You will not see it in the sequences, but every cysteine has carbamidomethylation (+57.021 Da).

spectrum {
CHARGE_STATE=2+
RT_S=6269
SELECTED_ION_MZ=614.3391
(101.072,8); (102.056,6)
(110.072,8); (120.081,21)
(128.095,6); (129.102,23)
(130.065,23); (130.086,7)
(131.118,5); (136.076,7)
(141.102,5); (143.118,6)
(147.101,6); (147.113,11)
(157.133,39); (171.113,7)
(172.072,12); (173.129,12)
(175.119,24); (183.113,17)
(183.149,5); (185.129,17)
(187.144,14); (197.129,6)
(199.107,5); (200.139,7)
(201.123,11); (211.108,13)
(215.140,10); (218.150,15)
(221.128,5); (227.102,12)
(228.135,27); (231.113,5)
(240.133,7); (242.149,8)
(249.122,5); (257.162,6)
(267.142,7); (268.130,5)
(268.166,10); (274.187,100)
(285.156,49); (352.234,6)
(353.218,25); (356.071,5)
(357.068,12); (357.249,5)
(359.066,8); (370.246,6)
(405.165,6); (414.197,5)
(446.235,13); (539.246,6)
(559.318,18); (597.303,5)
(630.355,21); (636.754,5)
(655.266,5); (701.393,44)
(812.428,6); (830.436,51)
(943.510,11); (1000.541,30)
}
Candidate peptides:
1. LNGLEAALGDVR | 0.99
Chemical formula: C52H90N16O18
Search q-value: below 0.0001
Source protein: Uncharacterized protein (CHLRE_07g325751v5, A0A2K3DJH0)
Observed mass: 1226.664 Da
Residues whose order the peaks leave open: L1-N2, G9-D10
Peaks accounted for:
175.119 y1
274.187 y2
446.235 y4
559.318 y5
630.355 y6
701.393 y7
830.436 y8
1000.541 y10
228.135 b2
285.156 b3
812.428 y8-H2O
211.108 b2-NH3
267.142 b3-H2O
268.130 b3-NH3
200.139 a2
257.162 a3
143.118 int GL-CO
157.133 int AL-CO
171.113 int GL
172.072 int NG
185.129 int AL
242.149 int ALG
414.197 int NGLE
102.056 immonium E

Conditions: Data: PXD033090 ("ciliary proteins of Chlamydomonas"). The analysed material came from Chlamydomonas reinhardtii. Sample conditions: strain: 21gr (CC-1690, mt+); genotype: wild type; material: cilia. For digestion, trypsin was used. How were the spectra acquired? On Q Exactive HF, using HCD.